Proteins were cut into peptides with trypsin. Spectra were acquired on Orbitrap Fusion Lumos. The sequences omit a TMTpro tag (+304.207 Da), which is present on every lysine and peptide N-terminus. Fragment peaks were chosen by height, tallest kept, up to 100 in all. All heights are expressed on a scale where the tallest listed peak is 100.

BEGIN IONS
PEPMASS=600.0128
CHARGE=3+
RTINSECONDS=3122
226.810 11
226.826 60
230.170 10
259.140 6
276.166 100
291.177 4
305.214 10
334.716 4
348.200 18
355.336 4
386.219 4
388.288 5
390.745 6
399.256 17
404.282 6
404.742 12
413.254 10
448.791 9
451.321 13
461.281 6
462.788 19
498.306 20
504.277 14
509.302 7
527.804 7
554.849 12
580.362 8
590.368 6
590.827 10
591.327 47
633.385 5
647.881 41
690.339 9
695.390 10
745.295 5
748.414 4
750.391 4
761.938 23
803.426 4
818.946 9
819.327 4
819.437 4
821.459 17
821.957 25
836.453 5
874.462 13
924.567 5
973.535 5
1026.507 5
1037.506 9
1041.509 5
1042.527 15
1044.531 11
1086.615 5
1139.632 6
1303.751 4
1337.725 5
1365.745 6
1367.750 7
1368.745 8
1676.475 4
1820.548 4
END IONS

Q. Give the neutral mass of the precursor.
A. 1797.017 Da, where the mass equals 3 times (m/z − 1.00728).

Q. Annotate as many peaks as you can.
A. 276.166 y2, 504.277 y4, 690.339 y6, 803.426 y7, 874.462 y8, 973.535 y9, 1086.615 y10, 1337.725 y12, 413.254 b4++, 924.567 b5, 462.788 b5++, 498.306 b6++, 554.849 b7++, 590.368 b8++, 647.881 b9++, 761.938 b11++, 259.140 y2-NH3, 580.362 b2-H2O, 291.177 b2-NH3++, 695.390 b3-NH3, 348.200 b3-NH3++, 404.742 b4-NH3++, 305.214 tag ion

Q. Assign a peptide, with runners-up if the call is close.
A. RHNIVAIADIDTR
Reliability: high, 99%
Runners-up: none in contention

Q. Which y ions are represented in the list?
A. y2, y4, y6, y7, y8, y9, y10 and y12.

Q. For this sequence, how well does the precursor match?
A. The m/z should be 600.0133 in theory, so the error is -0.9 ppm.

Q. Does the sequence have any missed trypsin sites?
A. Cleavage did not occur after R1; the total is 1.